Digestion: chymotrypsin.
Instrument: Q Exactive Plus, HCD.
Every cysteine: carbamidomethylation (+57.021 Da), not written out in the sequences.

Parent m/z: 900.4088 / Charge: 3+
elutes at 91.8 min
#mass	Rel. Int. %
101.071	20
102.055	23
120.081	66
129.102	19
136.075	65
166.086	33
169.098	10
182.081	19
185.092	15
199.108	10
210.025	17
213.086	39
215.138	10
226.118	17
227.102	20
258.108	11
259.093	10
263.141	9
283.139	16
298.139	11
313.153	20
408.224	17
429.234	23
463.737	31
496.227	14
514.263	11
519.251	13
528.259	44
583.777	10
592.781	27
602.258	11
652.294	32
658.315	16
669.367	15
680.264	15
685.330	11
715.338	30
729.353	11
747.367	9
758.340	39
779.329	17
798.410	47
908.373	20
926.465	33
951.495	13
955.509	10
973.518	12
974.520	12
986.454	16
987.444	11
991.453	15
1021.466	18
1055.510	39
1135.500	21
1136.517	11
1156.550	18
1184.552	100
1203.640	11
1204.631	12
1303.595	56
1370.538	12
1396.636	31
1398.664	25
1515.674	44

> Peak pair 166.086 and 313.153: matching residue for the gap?
Gap of 147.067 observed, consistent with residue mass 147.068 for phenylalanine (F).

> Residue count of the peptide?
Length: 24 residues.

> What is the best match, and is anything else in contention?
LGGRSPTEQEEPDPANLEVDHDFF (99%)

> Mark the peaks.
immonium Q 101.071
immonium E 102.055
immonium F 120.081
y1 166.086
int(PA) 169.098
int(SP) 185.092
int(PT) 199.108
int(PD) 213.086
int(EP) 227.102
int(EQ) 258.108
int(EE) 259.093
int(PAN) 283.139
y2 313.153
b9++ 463.737
b10-H2O++ 519.251
b10++ 528.259
b11-H2O++ 583.777
b11++ 592.781
y11++ 652.294
b7 669.367
y5 680.264
y13++ 758.340
y6 779.329
b8 798.410
y7 908.373
b9 926.465
y8 1021.466
b10 1055.510
y9 1135.500
b21++ 1136.517
a11 1156.550
b11 1184.552
y11 1303.595
b13 1396.636
y13 1515.674

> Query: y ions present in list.
y1, y2, y5, y6, y7, y8, y9, y11 and y13.